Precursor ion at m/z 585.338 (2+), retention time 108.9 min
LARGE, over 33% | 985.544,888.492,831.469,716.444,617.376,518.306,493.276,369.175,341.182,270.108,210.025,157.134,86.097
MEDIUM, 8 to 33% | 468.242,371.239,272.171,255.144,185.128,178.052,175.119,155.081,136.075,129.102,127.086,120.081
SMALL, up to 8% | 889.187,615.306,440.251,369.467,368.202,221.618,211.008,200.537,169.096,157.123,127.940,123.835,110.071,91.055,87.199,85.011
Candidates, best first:
1. ALPGDVVFVPR - 0.99
Chemical formula: C55H88N14O14; Calculated monoisotopic mass: 1168.6604 Da; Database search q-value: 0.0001; Stretches of unproven order: A1-L2
Annotated peaks:
- y1, 175.12
- y2, 272.17
- y3, 371.24
- y4, 518.31
- y5, 617.38
- y6, 716.44
- y7, 831.47
- y8, 888.49
- y9, 985.54
- y9++, 493.28
- b2, 185.13
- y2-NH3, 255.14
- a2, 157.13
- PG-CO internal, 127.09
- PG internal, 155.08
- PGD internal, 270.11
- PGDV internal, 369.18
- PGDVV internal, 468.24
- imm L/I, 86.10
- imm F, 120.08

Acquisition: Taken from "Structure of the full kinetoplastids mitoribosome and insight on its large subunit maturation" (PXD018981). The study's record names Leishmania tarentolae and Trypanosoma cruzi cruzi. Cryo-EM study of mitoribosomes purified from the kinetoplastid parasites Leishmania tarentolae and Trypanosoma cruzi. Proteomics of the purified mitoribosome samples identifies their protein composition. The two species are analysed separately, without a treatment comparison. Enzyme used for proteolysis: trypsin. Tandem mass spectra were obtained on Q Exactive.